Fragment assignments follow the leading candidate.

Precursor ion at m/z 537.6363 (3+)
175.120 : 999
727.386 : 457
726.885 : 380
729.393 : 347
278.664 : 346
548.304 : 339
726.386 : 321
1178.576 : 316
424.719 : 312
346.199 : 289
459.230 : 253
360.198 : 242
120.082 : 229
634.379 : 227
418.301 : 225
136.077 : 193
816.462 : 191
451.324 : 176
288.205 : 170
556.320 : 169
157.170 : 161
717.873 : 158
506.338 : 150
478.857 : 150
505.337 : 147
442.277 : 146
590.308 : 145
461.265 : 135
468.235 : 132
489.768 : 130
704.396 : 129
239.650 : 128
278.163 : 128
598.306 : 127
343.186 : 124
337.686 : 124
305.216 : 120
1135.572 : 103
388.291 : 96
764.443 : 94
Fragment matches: {"175.120": "y(1)+", "239.650": "y(3)++", "418.301": "b(1)+", "505.337": "b(2)+", "634.379": "b(3)+", "461.265": "y(3)-NH3+", "590.308": "y(4)-NH3+", "120.082": "Imm-F", "305.216": "whole tag"}
Suggested sequence: [TMTpro]-LSEQELEFRR (99%)
Modifications: a TMTpro tag on the N-terminus; Elemental formula: C64[13C]7H116N18[15N]2O22; Precursor mass error: +7.6 ppm; Intensity explained: 27%; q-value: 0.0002; Protein's organism: Mus musculus; Neutral mass: 1609.887 Da

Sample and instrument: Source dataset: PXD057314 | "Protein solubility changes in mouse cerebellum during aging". This sample is of Mus musculus origin. The study examines how protein solubility in mouse cerebellum changes with age, profiling soluble and insoluble (insolubilome) tissue fractions. Samples were pooled in one 18-plex TMT set, and each run is one basic pH reverse phase fraction of that pooled mix. Conditions of this sample: run type: fraction series; material: cerebellum; fraction: 54. The digestion used trypsin. Mass spectrometer Orbitrap Exploris 480, fragmentation HCD.